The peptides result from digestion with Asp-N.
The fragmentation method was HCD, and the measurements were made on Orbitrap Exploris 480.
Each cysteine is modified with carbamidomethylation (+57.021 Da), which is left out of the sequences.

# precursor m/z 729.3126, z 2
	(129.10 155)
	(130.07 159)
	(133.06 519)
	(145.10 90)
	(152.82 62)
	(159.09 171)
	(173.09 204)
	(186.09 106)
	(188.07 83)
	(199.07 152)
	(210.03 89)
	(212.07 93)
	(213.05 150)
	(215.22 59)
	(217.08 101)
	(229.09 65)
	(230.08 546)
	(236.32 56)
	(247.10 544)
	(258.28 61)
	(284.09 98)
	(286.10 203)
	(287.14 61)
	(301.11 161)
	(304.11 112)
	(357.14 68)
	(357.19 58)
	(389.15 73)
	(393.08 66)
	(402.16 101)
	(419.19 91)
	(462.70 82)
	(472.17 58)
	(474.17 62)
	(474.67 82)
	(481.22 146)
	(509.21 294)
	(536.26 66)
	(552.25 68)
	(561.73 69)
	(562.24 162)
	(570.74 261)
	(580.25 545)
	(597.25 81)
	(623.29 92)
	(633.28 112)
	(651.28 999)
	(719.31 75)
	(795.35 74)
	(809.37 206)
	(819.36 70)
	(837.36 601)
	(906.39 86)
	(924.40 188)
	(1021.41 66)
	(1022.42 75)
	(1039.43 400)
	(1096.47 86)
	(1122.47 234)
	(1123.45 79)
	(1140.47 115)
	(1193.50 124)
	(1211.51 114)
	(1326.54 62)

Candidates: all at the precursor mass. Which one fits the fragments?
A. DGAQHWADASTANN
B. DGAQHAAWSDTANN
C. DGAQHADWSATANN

Choose B, DGAQHAAWSDTANN. Series b and y, matched ions: 8 for A, 13 for B and 9 for C.

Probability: 90%
Fragment assignments: 651.28 (b7) | 837.36 (b8) | 230.08 (y2-NH3) | 580.25 (b6) | 247.10 (y2) | 133.06 (y1) | 1039.43 (b10) | 509.21 (b5) | 570.74 (b11^2+) | 1122.47 (b11-H2O) | 809.37 (a8) | 173.09 (internal-TA) | 286.10 (internal-SDT-H2O) | 924.40 (b9) | 159.09 (immonium W) | 562.24 (b6-H2O) | 301.11 (y3-NH3) | 199.07 (internal-DT-H2O) | 481.22 (a5) | 1193.50 (b12-H2O) | 1140.47 (b11) | 1211.51 (b12) | 304.11 (internal-SDT) | 633.28 (b7-H2O) | 186.09 (internal-AN) | 402.16 (y4-NH3) | 217.08 (internal-DT) | 623.29 (a7) | 419.19 (y4) | 145.10 (internal-TA-CO) | 906.39 (b9-H2O) | 462.70 (b9^2+) | 597.25 (b12-H2O^2+) | 1123.45 (b11-NH3) | 1022.42 (b10-H2O 13C) | 389.15 (internal-WSD) | 819.36 (b8-H2O) | 561.73 (b11-H2O^2+) | 552.25 (a6) | 1021.41 (b10-H2O) | 229.09 (y2-H2O) | 287.14 (internal-TAN)